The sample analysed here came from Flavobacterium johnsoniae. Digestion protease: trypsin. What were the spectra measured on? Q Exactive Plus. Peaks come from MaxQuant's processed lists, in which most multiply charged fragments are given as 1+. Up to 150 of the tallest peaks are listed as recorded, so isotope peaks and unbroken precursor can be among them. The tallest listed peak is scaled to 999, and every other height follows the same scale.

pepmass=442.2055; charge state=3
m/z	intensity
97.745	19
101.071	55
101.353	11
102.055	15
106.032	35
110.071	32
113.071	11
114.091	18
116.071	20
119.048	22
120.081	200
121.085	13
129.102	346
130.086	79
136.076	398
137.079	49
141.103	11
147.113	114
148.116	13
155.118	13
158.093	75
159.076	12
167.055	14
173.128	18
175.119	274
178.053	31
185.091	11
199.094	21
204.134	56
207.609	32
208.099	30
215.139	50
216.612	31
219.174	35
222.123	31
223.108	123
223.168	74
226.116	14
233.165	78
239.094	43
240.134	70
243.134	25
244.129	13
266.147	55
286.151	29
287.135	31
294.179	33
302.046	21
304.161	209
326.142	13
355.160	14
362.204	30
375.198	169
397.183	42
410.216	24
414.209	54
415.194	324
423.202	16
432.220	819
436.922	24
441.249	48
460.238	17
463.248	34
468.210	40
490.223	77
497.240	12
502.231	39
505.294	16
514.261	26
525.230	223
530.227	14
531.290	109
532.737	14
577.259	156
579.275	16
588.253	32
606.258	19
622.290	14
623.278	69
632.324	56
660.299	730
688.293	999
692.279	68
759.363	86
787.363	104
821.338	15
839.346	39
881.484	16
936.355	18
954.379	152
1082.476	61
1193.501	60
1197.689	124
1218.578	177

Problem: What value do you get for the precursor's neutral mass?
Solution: 1323.595 Da, from (m/z − 1.00728) × 3.

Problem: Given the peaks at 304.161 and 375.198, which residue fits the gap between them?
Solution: The gap is 71.037, which matches alanine (A), residue mass 71.037.

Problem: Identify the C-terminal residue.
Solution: R, arginine.

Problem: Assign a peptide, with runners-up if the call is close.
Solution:
1. IEKDFDSDAER, probability 0.99

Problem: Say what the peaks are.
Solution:
* 175.119 = y1
* 304.161 = y2
* 375.198 = y3
* 490.223 = y4
* 577.259 = y5
* 692.279 = y6
* 839.346 = y7
* 954.379 = y8
* 1082.476 = y9
* 606.258 = y10(2+)
* 243.134 = b2
* 158.093 = y1-17
* 286.151 = y2-18
* 287.135 = y2-17
* 821.338 = y7-18
* 532.737 = y9-18(2+)
* 1193.501 = y10-18
* 215.139 = a2
* 102.055 = immonium E
* 120.081 = immonium F
* 121.085 = immonium F iso1